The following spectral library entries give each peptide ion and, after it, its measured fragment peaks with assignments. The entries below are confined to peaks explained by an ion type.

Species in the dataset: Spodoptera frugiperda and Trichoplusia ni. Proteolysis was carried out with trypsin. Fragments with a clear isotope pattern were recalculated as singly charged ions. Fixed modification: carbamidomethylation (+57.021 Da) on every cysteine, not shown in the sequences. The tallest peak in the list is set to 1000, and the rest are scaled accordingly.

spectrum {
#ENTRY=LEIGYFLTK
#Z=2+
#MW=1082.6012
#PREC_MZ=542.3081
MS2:
215.139:1000 "a2"; 243.134:576 "b2"; 728.397:363 "y6";
841.481:345 "y7"; 368.160:284 "internal GYF"; 248.160:257 "y2";
361.244:204 "y3"; 136.076:201 "imm. Y"; 120.081:162 "imm. F";
508.313:161 "y4"; 334.176:144 "internal IGY"; 481.245:134 "internal IGYF";
147.113:104 "y1"; 970.524:82 "y8"; 129.102:76 "y1-H2O";
671.375:73 "y5"; 221.092:61 "internal GY"; 261.160:61 "internal FL";
230.150:55 "y2-H2O"; 311.139:49 "internal YF"; 130.086:49 "y1-NH3";
952.512:45 "y8-H2O"; 193.097:44 "internal GY-CO"; 233.165:41 "internal FL-CO";
283.144:39 "internal YF-CO"; 362.207:33 "internal FLT"; 823.469:32 "y7-H2O";
710.385:24 "y6-H2O"; 343.234:24 "y3-H2O"; 171.112:21 "internal IG";
225.123:17 "b2-H2O"; 490.302:16 "y4-H2O"; 463.219:14 "internal EIGY";
344.196:14 "internal FLT-H2O"; 300.156:14 "internal EIG"
}
P(correct): 99%

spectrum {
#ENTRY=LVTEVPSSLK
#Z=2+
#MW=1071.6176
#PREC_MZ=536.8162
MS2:
185.165:1000 "a2"; 531.315:809 "y5"; 759.424:408 "y7";
860.474:370 "y8"; 213.160:259 "b2"; 129.103:242 "y1-H2O";
630.384:225 "y6"; 147.113:198 "y1"; 130.087:103 "y1-NH3";
254.114:93 "internal PSS-H2O"; 347.229:84 "y3"; 272.124:83 "internal PSS";
385.209:76 "internal PSSL"; 330.168:73 "internal VTE"; 513.307:60 "y5-H2O";
434.262:48 "y4"
}
P(correct): 99%

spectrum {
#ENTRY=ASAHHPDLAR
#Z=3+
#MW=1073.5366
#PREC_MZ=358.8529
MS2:
571.320:1000 "y5"; 110.072:665 "imm. H"; 708.378:454 "y6";
474.268:241 "y4"; 175.119:223 "y1"; 296.135:221 "internal SAH";
131.082:198 "a2"; 209.103:156 "internal AH"; 275.125:151 "internal HH";
278.124:125 "internal SAH-H2O"; 845.439:110 "y7"; 1003.506:88 "y9";
159.077:77 "b2"; 247.130:72 "internal HH-CO"; 213.087:71 "internal PD";
457.239:51 "y4-NH3"; 346.160:45 "internal AHH"; 433.195:44 "internal SAHH";
181.109:43 "internal AH-CO"; 246.157:43 "y2"; 185.092:39 "internal PD-CO";
158.092:35 "y1-NH3"; 554.296:33 "y5-NH3"; 235.119:32 "internal HP";
367.172:31 "b4"; 141.066:29 "b2-H2O"
}
P(correct): 99%

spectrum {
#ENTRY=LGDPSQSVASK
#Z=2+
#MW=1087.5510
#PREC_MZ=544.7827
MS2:
803.424:1000 "y8"; 129.102:549 "y1-H2O"; 706.372:341 "y7";
147.113:331 "y1"; 258.145:289 "a3"; 286.139:272 "b3";
171.113:271 "b2"; 130.086:214 "y1-NH3"; 305.181:194 "y3";
491.282:181 "y5"; 975.472:174 "y10"; 234.144:143 "y2";
185.092:142 "internal PS"; 313.151:141 "internal PSQ"; 785.410:118 "y8-H2O";
619.340:116 "y6"; 295.139:104 "internal PSQ-H2O"; 143.118:98 "a2";
404.249:82 "y4"; 157.097:78 "internal PS-CO"; 602.313:65 "y6-NH3";
918.451:63 "y9"; 213.087:62 "internal DP"; 688.357:50 "y7-H2O";
570.289:45 "internal PSQSVA"; 216.098:39 "internal SQ"
}
P(correct): 99%

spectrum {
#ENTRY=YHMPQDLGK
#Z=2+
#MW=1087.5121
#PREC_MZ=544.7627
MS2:
301.129:1000 "b2"; 110.072:571 "imm. H"; 129.102:540 "y1-H2O";
657.357:409 "y6"; 147.113:406 "y1"; 136.076:385 "imm. Y";
341.145:314 "internal PQD"; 432.170:313 "b3"; 130.086:267 "y1-NH3";
204.134:240 "y2"; 273.135:214 "a2"; 788.396:188 "y7";
317.218:172 "y3"; 432.243:135 "y4"; 472.186:127 "internal MPQD";
454.230:118 "y8-H2O++"; 187.108:79 "y2-NH3"; 186.123:78 "y2-H2O";
925.456:67 "y8"; 414.156:59 "b3-H2O"; 639.341:57 "y6-H2O"
}
P(correct): 99%